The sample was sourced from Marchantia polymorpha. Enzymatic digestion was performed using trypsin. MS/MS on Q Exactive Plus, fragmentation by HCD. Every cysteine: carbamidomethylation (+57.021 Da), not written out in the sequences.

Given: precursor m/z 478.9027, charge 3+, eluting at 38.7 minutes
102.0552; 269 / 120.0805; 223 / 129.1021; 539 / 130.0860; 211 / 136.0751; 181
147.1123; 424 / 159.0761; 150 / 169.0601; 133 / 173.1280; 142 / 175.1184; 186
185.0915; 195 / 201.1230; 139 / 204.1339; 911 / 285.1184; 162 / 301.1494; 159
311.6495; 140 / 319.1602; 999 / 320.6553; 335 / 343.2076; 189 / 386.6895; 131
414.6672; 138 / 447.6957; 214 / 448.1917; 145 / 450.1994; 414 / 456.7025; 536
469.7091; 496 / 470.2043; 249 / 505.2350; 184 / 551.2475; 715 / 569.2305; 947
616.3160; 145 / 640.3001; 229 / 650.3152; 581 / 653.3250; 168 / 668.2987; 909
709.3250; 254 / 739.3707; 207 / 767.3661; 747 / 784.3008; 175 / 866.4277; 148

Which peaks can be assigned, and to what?
102.0552	a1
129.1021	y1-H2O
130.0860	y1-NH3
147.1123	y1
159.0761	a2
169.0601	b2-H2O
173.1280	VT-CO internal
201.1230	VT internal
204.1339	y2
285.1184	b5-H2O++
301.1494	y3-H2O
319.1602	y3
450.1994	y4
551.2475	y5
569.2305	b5-H2O
650.3152	y6
653.3250	y12++
668.2987	b6-H2O
767.3661	b7-H2O
866.4277	b8-H2O

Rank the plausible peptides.
EGEDRVVVTMN(+0.98)GK
Match confidence: 99%

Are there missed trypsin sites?
1, C-terminal to R5.

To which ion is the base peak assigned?
Ion: y3. m/z: 319.1602. Corresponds to the last 3 residues (NGK), charge 1+.

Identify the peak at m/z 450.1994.
Identity of m/z 450.1994: y4 - the last 4 residues (MNGK), charge 1+.